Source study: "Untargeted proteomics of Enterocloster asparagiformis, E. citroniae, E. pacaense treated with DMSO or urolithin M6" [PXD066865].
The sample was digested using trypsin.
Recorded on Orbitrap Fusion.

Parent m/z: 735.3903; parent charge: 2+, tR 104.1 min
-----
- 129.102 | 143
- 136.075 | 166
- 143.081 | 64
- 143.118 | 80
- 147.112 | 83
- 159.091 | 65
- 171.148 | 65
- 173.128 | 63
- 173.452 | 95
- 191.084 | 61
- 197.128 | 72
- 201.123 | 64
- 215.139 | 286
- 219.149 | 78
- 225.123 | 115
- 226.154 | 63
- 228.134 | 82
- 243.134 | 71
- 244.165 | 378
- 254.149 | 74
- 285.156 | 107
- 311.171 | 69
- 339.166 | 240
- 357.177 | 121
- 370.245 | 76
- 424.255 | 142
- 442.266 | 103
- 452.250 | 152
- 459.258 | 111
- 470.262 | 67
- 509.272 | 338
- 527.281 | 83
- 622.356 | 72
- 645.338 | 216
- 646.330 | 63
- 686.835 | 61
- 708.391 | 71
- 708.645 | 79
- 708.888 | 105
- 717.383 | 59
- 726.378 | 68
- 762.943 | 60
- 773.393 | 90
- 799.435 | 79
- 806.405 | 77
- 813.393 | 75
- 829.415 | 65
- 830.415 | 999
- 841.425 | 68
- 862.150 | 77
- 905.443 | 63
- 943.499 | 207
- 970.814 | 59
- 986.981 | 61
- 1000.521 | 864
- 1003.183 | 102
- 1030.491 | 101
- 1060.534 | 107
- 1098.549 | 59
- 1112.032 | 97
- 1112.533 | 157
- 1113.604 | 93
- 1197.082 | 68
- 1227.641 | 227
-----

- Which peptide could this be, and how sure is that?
  ELGGLGIGQWSQPK, probability 99%

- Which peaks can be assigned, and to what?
  y1 (147.112), y2 (244.165), y4 (459.258), y5 (645.338), y6 (773.393), y7 (830.415), y8 (943.499), y9 (1000.521), y10 (1113.604), y12 (1227.641), b2 (243.134), b4 (357.177), b5 (470.262), b6 (527.281), b11 (1098.549), y1-H2O (129.102), y2-H2O (226.154), y7-NH3 (813.393), b2-H2O (225.123), b4-H2O (339.166), b5-H2O (452.250), b6-H2O (509.272), b7-H2O (622.356), a2 (215.139), a5 (442.266), internal LGG (228.134), internal GGLG (285.156), W immonium (159.091)